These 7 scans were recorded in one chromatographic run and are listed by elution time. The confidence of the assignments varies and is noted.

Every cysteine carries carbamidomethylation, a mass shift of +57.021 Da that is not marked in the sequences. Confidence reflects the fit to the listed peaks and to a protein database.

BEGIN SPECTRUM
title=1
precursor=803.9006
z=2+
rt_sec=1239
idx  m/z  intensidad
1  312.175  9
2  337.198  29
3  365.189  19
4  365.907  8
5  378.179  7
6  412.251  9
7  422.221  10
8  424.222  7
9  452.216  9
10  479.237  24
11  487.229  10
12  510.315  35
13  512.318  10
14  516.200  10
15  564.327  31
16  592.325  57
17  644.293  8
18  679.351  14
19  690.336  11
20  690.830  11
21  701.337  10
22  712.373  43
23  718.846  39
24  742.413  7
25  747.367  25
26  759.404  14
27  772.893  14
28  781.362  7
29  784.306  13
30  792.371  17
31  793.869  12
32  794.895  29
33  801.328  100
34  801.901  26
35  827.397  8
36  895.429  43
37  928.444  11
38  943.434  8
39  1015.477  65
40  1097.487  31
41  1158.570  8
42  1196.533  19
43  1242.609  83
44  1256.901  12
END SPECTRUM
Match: IGGHGGLSTDSDVVHR
Match confidence: secure, 99%
Error: +0.4 ppm
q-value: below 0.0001
Measured neutral mass: 1605.787 Da
Interpreted peaks: 312.175 y2, 337.198 a4, 365.189 b4, 422.221 b5, 479.237 b6, 510.315 y4, 564.327 a7, 592.325 b7, 679.351 b8, 690.336 y13++, 712.373 y6, 718.846 y14++, 747.367 y15++, 794.895 p-H2O++, 827.397 y7, 895.429 b10, 928.444 y8, 1015.477 y9, 1097.487 b12, 1196.533 b13, 1242.609 y12

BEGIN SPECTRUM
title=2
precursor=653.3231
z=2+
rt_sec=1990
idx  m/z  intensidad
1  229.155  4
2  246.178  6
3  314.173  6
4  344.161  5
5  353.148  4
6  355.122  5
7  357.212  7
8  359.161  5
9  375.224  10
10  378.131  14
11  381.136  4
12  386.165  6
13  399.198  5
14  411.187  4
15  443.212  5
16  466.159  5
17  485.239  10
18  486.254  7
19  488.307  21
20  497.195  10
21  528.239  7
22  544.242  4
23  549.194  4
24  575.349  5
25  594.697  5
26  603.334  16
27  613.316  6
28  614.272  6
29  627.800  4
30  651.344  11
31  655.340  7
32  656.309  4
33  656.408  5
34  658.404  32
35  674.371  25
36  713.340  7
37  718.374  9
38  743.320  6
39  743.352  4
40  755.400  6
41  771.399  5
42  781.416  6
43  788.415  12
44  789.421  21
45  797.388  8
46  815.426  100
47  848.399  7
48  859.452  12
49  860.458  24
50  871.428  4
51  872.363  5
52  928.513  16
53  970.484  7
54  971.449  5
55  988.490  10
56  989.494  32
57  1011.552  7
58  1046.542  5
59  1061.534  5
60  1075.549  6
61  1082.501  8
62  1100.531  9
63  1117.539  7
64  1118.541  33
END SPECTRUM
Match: TEM[Oxidation]IPTEEALR
Match confidence: probable, 90%
Error: +2.6 ppm
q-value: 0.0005
Measured neutral mass: 1304.632 Da
Interpreted peaks: 314.173 EAL internal, 378.131 b3, 443.212 EEAL internal, 718.374 y6, 815.426 y7, 928.513 y8, 1011.552 y9-CH4SO, 1075.549 y9

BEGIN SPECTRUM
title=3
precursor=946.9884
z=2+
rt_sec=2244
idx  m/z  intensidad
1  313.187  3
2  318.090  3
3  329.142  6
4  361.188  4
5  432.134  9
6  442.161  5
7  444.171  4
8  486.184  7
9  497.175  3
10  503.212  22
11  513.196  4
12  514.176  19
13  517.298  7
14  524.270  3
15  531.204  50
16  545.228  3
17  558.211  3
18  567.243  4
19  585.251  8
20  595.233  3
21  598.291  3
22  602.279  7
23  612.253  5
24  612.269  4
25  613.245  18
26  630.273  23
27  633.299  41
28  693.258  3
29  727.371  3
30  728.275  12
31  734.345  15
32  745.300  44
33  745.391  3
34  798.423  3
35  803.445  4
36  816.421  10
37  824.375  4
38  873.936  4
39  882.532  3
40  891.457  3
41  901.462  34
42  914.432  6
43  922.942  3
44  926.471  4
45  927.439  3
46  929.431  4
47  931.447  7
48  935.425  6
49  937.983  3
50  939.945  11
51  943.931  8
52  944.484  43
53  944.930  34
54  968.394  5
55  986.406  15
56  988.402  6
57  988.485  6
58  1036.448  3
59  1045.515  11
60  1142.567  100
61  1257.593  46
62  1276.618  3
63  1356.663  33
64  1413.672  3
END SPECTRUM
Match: IPVLGHADGICHVYVDK
Match confidence: probable, 90%
Error: +0.4 ppm
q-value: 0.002
Measured neutral mass: 1891.962 Da
Interpreted peaks: 524.270 y4, 803.445 b8, 816.421 b15++, 873.936 b16++, 937.983 p-H2O++, 1276.618 y11, 1413.672 y12

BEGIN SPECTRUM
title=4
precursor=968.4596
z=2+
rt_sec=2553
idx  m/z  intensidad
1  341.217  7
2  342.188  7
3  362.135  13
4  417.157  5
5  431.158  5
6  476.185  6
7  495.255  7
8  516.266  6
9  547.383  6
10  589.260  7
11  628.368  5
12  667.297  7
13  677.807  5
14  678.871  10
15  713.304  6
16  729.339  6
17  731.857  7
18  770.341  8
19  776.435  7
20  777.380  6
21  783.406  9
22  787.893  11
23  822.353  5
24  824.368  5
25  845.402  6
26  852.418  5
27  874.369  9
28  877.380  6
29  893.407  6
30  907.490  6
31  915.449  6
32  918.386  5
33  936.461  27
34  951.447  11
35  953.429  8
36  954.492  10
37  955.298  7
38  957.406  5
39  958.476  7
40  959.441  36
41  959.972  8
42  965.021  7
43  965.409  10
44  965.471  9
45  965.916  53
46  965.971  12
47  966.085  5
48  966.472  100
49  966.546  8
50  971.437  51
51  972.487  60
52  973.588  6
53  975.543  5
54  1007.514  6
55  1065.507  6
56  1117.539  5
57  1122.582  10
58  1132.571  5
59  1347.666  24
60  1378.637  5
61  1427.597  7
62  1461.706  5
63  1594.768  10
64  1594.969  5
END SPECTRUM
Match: TMEINPENSIM[Oxidation]DELRK
Match confidence: probable, 90%
Error: -1.6 ppm
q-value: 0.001
Measured neutral mass: 1934.905 Da
Interpreted peaks: 362.135 b3, 495.255 y8-H2O++, 589.260 b5, 787.893 y13++, 852.418 y14++, 936.461 p-CH4SO++, 959.441 p-H2O++, 1007.514 y8, 1347.666 y11, 1461.706 y12

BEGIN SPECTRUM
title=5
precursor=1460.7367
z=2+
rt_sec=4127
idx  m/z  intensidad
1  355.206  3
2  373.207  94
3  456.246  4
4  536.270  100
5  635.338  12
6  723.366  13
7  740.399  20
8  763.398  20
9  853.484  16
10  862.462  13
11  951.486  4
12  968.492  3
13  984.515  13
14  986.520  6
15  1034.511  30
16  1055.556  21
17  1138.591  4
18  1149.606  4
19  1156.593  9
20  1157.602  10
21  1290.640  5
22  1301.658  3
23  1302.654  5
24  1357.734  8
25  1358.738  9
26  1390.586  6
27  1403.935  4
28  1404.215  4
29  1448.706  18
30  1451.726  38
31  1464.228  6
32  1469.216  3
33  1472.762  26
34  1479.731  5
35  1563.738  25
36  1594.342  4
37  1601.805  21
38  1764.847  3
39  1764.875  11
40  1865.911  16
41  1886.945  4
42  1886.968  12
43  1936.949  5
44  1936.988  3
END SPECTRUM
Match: VIENANVIMATYEDPLLGDVQVYPEK
Match confidence: secure, 99%
Error: +0.4 ppm
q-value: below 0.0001
Measured neutral mass: 2919.459 Da
Interpreted peaks: 373.207 y3, 456.246 b4, 536.270 y4, 635.338 y5, 723.366 b7-NH3, 740.399 b7, 763.398 y6, 853.484 b8, 862.462 y7, 984.515 b9, 1034.511 y9, 1055.556 b10, 1138.591 b11-H2O, 1156.593 b11, 1157.602 b11 13C, 1301.658 b12-H2O, 1302.654 b12-H2O 13C, 1357.734 y12, 1358.738 y12 13C, 1448.706 b13, 1451.726 p-H2O++, 1472.762 y13, 1563.738 b14, 1601.805 y14, 1764.875 y15, 1865.911 y16, 1886.968 b17, 1936.949 y17

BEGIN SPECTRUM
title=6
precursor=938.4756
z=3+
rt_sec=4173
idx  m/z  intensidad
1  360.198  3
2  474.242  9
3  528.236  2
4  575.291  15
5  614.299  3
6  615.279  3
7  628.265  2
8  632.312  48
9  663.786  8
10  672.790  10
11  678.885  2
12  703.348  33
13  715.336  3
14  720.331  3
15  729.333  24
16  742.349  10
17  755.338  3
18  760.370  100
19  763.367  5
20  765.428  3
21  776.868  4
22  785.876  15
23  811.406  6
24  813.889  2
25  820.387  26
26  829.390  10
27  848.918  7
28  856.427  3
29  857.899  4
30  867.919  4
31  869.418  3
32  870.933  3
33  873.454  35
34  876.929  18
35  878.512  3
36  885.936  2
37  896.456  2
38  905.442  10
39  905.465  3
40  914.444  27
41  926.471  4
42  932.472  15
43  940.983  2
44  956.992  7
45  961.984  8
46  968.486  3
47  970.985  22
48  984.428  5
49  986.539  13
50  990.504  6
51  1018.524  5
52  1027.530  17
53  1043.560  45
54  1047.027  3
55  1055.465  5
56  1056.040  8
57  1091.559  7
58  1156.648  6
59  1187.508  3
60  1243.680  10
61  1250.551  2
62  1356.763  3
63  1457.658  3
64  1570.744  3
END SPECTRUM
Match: LSHDTDSEVAMSAIISLGLIGAGTNNAR
Match confidence: favoured, 75%
Alternative assignments: LSHDTDSEVAM[Oxidation]AAIISLGLIGAGTNNAR (outside chance, 20%)
Different peptides fit this precursor.
Measured neutral mass: 2812.405 Da
Interpreted peaks for the first candidate: 360.198 y3, 474.242 y4, 528.236 b10++, 575.291 y5, 614.299 y6-H2O, 615.279 y6-NH3, 628.265 b12-H2O++, 632.312 y6, 663.786 b13-H2O++, 672.790 b13++, 678.885 y14++, 703.348 y7, 720.331 b14-H2O++, 729.333 b14++, 760.370 y8, 776.868 b15-H2O++, 785.876 b15++, 820.387 b16-H2O++, 829.390 b16++, 856.427 y9-NH3, 873.454 y9, 876.929 b17-H2O++, 885.936 b17++, 905.442 b18-H2O++, 914.444 b18++, 932.472 p-H2O+++, 961.984 b19-H2O++, 970.985 b19++, 984.428 b9, 986.539 y10, 1018.524 b20-H2O++, 1027.530 b20++, 1043.560 y11, 1047.027 b21-H2O++, 1055.465 b10, 1056.040 b21++, 1091.559 b22++, 1156.648 y12, 1243.680 y13, 1356.763 y14, 1457.658 b14, 1570.744 b15

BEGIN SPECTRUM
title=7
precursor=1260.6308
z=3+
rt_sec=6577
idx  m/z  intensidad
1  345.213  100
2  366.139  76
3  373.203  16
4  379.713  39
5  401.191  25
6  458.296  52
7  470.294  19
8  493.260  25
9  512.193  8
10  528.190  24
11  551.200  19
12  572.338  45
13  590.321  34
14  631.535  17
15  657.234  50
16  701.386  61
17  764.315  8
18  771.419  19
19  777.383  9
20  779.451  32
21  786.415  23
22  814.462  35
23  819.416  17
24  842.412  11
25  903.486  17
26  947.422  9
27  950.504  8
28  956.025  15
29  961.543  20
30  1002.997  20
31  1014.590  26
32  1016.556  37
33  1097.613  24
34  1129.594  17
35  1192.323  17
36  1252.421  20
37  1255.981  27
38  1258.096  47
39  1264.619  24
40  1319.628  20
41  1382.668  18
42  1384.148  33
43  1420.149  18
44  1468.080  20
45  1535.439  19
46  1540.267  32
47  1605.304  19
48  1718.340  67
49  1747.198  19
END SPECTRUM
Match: LGEVEYLVLDEADQM[Oxidation]LAVGFEEAVESILENLPTK
Match confidence: probable, 90%
Error: -1.2 ppm
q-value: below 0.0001
Measured neutral mass: 3778.871 Da
Interpreted peaks: 345.213 y3, 458.296 y4, 572.338 y5, 701.386 y6, 786.415 y14++, 814.462 y7, 903.486 b8, 1014.590 y9, 1016.556 b9, 1382.668 y25++

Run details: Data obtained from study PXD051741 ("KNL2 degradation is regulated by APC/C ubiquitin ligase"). Source organism: Arabidopsis thaliana. Experimental condition: extract: IgG bead affinity purification, in-gel tryptic digest. Cleaved with trypsin. Tandem mass spectra were obtained on maXis.